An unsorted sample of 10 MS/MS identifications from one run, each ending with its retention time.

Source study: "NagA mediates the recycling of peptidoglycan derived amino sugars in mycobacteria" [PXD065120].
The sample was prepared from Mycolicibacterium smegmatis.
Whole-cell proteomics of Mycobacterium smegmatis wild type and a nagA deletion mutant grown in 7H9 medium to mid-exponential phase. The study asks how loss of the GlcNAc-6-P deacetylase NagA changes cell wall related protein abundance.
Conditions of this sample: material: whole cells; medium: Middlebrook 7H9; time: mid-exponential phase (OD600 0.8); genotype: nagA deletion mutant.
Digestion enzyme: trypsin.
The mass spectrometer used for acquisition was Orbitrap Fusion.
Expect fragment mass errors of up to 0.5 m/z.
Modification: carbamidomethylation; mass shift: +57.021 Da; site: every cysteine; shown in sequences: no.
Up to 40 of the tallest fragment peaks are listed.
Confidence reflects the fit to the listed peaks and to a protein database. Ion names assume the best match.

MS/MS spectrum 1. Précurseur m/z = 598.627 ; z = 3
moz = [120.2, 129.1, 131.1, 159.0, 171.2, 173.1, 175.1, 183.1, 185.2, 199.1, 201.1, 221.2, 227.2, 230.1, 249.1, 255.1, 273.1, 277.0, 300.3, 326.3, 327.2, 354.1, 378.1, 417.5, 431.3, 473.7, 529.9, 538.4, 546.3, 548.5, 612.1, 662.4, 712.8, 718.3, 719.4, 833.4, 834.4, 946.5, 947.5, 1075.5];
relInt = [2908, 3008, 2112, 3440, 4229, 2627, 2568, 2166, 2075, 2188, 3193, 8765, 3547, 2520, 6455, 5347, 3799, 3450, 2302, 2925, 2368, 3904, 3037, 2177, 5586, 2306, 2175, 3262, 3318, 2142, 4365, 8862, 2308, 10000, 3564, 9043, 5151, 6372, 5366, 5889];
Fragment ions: [(120.2, "imm. F"), (175.1, "y1"), (255.1, "b4-H2O"), (273.1, "b4"), (417.5, "y8²⁺"), (431.3, "y4"), (473.7, "y9²⁺"), (529.9, "b11-H2O²⁺ or y10-NH3²⁺"), (538.4, "y10²⁺"), (546.3, "y5"), (612.1, "y11²⁺"), (662.4, "y12²⁺"), (718.3, "y7"), (833.4, "y8"), (834.4, "y8 M+1"), (946.5, "y9"), (1075.5, "y10")]
Call: GGGTVVTFELDGDDGKAR
Reliability: very high, 99%
tR = 49.4 min

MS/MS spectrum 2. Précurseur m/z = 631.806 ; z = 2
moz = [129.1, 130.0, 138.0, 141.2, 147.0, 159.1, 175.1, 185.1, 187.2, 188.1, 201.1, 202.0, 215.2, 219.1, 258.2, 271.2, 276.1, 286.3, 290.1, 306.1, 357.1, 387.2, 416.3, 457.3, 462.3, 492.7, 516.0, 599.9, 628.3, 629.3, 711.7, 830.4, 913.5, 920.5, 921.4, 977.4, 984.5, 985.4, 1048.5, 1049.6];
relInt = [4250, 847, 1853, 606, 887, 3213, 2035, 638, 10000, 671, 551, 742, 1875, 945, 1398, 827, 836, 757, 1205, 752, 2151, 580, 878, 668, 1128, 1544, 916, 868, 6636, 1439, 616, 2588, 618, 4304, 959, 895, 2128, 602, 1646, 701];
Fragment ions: [(175.1, "y1"), (187.2, "a2"), (215.2, "b2"), (258.2, "a3"), (271.2, "y2-NH3"), (286.3, "b3"), (416.3, "y3"), (628.3, "y5"), (629.3, "y5 M+1"), (830.4, "y7"), (977.4, "y8"), (1048.5, "y9"), (1049.6, "y9 M+1")]
Call: TIAM[+15.9949]SDPDQLR
Reliability: very high, 99%
tR = 30.2 min

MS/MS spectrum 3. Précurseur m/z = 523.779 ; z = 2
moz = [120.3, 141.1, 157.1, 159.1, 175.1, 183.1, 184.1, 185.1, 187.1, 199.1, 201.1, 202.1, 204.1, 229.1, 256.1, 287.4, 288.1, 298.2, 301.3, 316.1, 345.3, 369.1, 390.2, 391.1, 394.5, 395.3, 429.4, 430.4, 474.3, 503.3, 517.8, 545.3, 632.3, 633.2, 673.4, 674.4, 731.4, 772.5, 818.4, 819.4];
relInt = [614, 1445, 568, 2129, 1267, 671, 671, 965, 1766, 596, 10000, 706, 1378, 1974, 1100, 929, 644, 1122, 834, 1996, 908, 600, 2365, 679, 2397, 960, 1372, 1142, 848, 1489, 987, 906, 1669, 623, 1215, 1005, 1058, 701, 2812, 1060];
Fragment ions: [(159.1, "imm. W"), (187.1, "y2-NH3"), (201.1, "a2"), (204.1, "y2"), (229.1, "b2"), (288.1, "a3"), (316.1, "b3"), (390.2, "y3"), (391.1, "y3 M+1"), (503.3, "y4"), (632.3, "y5"), (633.2, "y5 M+1"), (731.4, "y6"), (818.4, "y7"), (819.4, "y7 M+1")]
Call: DLSVELWGK
Reliability: very high, 99%
tR = 81.9 min

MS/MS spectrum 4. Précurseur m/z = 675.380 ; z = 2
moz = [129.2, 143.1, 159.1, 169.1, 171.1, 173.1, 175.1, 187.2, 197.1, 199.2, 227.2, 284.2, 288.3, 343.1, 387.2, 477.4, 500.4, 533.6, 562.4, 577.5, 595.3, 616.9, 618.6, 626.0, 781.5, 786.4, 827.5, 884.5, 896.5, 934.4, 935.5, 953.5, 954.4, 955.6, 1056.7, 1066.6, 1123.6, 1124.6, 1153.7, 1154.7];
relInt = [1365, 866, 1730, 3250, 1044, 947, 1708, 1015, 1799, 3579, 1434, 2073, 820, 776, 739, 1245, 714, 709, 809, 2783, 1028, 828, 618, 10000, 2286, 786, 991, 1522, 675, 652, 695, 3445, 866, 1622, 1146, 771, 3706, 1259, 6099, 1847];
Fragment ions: [(175.1, "y1"), (199.2, "a2"), (227.2, "b2"), (284.2, "b3"), (288.3, "y2"), (387.2, "y3"), (477.4, "y9²⁺"), (533.6, "y10²⁺"), (562.4, "y11²⁺"), (595.3, "y5"), (781.5, "y7"), (896.5, "y8"), (953.5, "y9"), (954.4, "y9 M+1"), (1066.6, "y10"), (1123.6, "y11"), (1124.6, "y11 M+1")]
Call: ILGLGDGEAHVIR
Reliability: very high, 99%
tR = 52.3 min

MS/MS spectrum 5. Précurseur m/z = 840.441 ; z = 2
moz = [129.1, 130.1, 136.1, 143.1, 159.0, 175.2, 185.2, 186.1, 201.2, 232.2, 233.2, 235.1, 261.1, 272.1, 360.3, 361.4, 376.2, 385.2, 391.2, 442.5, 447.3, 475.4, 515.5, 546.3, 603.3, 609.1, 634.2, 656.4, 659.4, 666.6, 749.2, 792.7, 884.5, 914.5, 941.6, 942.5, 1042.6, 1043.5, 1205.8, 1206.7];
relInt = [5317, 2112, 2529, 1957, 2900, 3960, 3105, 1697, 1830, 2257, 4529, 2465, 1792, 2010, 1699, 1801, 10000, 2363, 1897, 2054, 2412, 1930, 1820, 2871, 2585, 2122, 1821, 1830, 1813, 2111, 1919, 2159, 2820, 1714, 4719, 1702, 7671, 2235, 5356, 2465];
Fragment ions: [(129.1, "y1-H2O"), (136.1, "imm. Y"), (233.2, "a2"), (261.1, "b2"), (360.3, "y3"), (376.2, "b3"), (447.3, "a4"), (475.4, "b4"), (546.3, "y5"), (603.3, "y11²⁺"), (659.4, "y6"), (884.5, "y8"), (941.6, "y9"), (942.5, "y9 M+1"), (1042.6, "y10"), (1043.5, "y10 M+1"), (1205.8, "y11"), (1206.7, "y11 M+1")]
Call: LFDVYTGPQIGEGRK
Reliability: very high, 99%
tR = 56.6 min

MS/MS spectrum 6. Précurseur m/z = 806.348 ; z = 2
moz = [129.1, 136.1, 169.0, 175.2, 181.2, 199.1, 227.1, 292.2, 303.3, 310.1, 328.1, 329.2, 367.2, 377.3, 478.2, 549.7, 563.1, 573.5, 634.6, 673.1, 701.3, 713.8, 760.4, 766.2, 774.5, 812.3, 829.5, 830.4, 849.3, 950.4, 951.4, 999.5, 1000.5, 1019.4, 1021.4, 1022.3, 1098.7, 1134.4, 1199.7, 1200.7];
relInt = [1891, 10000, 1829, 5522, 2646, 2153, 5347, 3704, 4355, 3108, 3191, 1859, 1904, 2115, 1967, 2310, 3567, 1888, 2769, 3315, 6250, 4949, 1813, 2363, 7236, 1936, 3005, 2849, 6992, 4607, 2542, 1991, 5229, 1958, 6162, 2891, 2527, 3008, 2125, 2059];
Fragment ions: [(136.1, "imm. Y"), (169.0, "b2-H2O"), (175.2, "y1"), (377.3, "y3"), (478.2, "b4"), (563.1, "y5"), (713.8, "y13²⁺"), (849.3, "y8"), (950.4, "y9"), (951.4, "y9 M+1"), (1021.4, "y10"), (1022.3, "y10 M+1"), (1134.4, "y11")]
Call: DAYQIATGNDADSDR
Reliability: very high, 99%
tR = 38.2 min

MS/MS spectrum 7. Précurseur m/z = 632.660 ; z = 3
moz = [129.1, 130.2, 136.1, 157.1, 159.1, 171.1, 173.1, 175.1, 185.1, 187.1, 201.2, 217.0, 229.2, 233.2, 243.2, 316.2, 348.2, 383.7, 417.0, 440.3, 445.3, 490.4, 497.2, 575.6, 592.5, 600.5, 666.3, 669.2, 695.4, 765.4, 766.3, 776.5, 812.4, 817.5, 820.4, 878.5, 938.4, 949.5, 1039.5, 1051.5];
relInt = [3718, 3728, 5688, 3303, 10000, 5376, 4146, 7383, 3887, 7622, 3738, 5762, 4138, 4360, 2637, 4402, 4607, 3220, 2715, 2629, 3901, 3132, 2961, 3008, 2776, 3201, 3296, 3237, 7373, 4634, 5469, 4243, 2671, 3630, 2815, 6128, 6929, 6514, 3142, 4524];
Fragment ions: [(157.1, "y1-H2O"), (159.1, "a2"), (175.1, "y1"), (187.1, "b2"), (348.2, "y7²⁺"), (440.3, "y4"), (497.2, "y5"), (575.6, "y12²⁺"), (592.5, "b12-H2O²⁺"), (695.4, "y7"), (766.3, "y8"), (938.4, "y10"), (1051.5, "y11")]
Call: SVLGM[+15.9949]LEVLGDAPTGHGAR
Reliability: very high, 99%
tR = 70.5 min

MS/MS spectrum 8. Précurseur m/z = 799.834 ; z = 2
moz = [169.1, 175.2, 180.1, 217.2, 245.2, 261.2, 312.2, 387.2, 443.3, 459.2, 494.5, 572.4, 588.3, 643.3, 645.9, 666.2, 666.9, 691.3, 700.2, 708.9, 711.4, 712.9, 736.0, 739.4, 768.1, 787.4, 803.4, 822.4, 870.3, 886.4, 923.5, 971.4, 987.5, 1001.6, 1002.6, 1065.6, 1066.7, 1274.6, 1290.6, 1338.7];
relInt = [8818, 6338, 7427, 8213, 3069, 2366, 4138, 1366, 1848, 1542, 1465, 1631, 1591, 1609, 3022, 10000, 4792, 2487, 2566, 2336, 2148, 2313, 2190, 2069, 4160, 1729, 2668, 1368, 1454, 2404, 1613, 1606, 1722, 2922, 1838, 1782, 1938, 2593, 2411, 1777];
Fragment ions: [(175.2, "y1"), (261.2, "b2"), (312.2, "y2"), (443.3, "y3"), (572.4, "y4"), (700.2, "y5"), (712.9, "b12²⁺"), (787.4, "y6"), (1338.7, "y11")]
Call: LM[+15.9949]SDTTM[+15.9949]SQEMHR
Reliability: high, 90%
tR = 20.1 min

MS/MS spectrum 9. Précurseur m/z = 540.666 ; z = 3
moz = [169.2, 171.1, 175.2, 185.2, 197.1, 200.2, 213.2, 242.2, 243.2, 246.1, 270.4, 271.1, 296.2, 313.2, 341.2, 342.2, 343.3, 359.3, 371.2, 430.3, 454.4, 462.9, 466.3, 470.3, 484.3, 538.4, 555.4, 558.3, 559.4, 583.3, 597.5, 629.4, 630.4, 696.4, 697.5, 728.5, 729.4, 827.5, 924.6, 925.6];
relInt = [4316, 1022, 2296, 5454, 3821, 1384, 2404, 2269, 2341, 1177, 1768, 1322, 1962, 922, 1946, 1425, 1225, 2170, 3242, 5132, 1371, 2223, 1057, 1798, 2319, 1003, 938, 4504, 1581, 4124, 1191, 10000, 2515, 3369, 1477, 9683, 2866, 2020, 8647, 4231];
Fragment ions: [(175.2, "y1"), (185.2, "a2"), (213.2, "b2"), (242.2, "a3"), (246.1, "y2"), (270.4, "b3"), (313.2, "a4"), (341.2, "b4"), (359.3, "y3"), (430.3, "y4"), (454.4, "b5"), (462.9, "y9²⁺"), (555.4, "a6"), (558.3, "y5"), (559.4, "y5 M+1"), (583.3, "b6"), (629.4, "y6"), (630.4, "y6 M+1"), (696.4, "b7"), (697.5, "b7 M+1"), (728.5, "y7"), (729.4, "y7 M+1"), (827.5, "y8"), (924.6, "y9"), (925.6, "y9 M+1")]
Call: VLGAIEIPVVAQALAR
Reliability: very high, 99%
tR = 103.9 min

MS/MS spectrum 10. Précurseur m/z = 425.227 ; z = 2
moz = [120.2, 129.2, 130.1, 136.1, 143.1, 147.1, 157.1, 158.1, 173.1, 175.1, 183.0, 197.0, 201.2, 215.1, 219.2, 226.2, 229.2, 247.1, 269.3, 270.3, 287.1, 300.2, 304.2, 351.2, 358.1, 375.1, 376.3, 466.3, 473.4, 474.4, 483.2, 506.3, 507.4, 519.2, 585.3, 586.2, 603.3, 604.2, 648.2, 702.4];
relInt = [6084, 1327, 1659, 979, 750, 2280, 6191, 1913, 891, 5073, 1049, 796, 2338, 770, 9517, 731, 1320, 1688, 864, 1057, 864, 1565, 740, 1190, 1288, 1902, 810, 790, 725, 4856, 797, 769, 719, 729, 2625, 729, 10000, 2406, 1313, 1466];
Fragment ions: [(157.1, "y1-H2O"), (175.1, "y1"), (219.2, "a2"), (229.2, "b2-H2O"), (247.1, "b2"), (287.1, "y2-NH3"), (304.2, "y2"), (358.1, "b3-H2O or y3-NH3"), (375.1, "y3"), (474.4, "y4"), (585.3, "y5-H2O"), (586.2, "y5-H2O M+1"), (603.3, "y5"), (604.2, "y5 M+1"), (702.4, "y6")]
Call: FVEVAER
Reliability: very high, 99%
tR = 28.1 min